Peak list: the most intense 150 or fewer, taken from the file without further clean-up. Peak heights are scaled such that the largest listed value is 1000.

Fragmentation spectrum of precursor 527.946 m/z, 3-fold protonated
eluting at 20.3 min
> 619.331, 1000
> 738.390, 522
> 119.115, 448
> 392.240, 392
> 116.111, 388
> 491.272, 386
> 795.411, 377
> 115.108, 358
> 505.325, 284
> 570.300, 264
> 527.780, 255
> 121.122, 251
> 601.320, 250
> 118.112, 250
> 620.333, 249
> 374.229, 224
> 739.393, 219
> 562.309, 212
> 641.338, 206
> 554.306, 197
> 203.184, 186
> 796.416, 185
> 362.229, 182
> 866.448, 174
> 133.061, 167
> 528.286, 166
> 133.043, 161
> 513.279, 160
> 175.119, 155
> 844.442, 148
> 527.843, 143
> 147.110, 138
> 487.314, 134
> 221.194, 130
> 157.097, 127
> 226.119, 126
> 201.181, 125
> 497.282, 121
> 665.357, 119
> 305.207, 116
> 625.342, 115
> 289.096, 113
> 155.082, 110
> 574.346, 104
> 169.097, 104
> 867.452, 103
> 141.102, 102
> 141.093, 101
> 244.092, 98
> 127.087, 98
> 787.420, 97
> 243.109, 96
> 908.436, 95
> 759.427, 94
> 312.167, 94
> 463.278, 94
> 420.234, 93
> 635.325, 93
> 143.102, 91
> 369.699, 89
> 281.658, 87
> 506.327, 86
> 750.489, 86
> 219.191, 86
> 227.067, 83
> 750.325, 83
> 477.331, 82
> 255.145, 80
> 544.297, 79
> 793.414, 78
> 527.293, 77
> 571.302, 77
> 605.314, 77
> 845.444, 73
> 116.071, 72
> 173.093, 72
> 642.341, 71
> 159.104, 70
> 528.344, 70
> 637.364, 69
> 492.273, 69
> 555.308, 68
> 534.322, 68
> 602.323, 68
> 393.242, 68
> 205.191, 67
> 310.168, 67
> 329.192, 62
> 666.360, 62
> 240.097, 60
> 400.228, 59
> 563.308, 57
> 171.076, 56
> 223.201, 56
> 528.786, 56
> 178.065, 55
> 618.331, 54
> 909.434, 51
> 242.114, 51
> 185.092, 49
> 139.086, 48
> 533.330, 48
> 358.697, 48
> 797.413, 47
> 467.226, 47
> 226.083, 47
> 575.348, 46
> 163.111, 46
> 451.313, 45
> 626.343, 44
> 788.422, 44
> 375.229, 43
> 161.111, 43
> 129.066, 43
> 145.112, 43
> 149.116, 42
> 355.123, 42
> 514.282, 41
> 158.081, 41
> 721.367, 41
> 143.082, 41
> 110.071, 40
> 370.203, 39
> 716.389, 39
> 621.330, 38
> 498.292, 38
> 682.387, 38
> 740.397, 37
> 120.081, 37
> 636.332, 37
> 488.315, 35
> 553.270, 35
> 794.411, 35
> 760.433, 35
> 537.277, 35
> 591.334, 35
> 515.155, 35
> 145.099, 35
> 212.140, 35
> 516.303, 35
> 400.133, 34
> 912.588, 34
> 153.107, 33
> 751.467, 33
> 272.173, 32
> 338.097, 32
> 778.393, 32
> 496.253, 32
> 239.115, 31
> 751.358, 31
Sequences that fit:
1. [+304.2054]-GEAGPAGPAGP[+15.9949]AGPR | toss-up
2. [+304.2054]-GEAGPAGP[+15.9949]AGPAGPR | long shot
Neutral mass: 1580.816 Da
Matched peaks under the best match: y1 = 175.119, y2 = 272.173, y3 = 329.192, y4 = 400.228, y5 = 513.279, y6 = 570.300, y7 = 641.338, y8 = 738.390, y8^2+ = 369.699, y9 = 795.411, y10 = 866.448, b1 = 362.229, b2 = 491.272, b3 = 562.309, b4 = 619.331, b5 = 716.389, b6 = 787.420, b7 = 844.442, y2-NH3 = 255.145, y3-NH3 = 312.167, y5-NH3 = 496.253, y6-NH3 = 553.270, y8-NH3 = 721.367, y9-NH3 = 778.393, b3-H2O = 544.297, b4-H2O = 601.320, a2 = 463.278, a3 = 534.322, a6 = 759.427, int GP-CO = 127.087, int AG = 129.066, int PA-CO = 141.102, int GP[+15.9949]-CO = 143.082, int GP = 155.082, int P[+15.9949]A-CO = 157.097, int PA = 169.097, int GP[+15.9949] = 171.076, int P[+15.9949]A = 185.092, int AGP = 226.119, int AGP[+15.9949] = 242.114, int PAGP[+15.9949]AG = 467.226, reporter ion = 115.108, reporter ion = 116.111, reporter ion = 118.112, reporter ion = 119.115, reporter ion = 121.122, y8^2+ iso1 = 370.203, b2 iso1 = 492.273, y5 iso1 = 514.282, b3 iso1 = 563.308, y6 iso1 = 571.302, b4-H2O iso1 = 602.323, b4 iso1 = 620.333, y7 iso1 = 642.341, y8 iso1 = 739.393, y8 iso2 = 740.397, a6 iso1 = 760.433, b6 iso1 = 788.422, y9 iso1 = 796.416, y9 iso2 = 797.413, b7 iso1 = 845.444, y10 iso1 = 867.452

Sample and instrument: The analysed material came from Sus scrofa domesticus. The sample: run type: fraction series; strain: Duroc x Landrace x Large White crossbred; material: longissimus dorsi skeletal muscle; multiplexed diets: control (1.31% lysine), lysine deficiency (0.83% lysine), lysine rescue, pooled reference; fraction: 8. The digesting enzyme was trypsin. Run on Orbitrap Fusion, fragmented with HCD.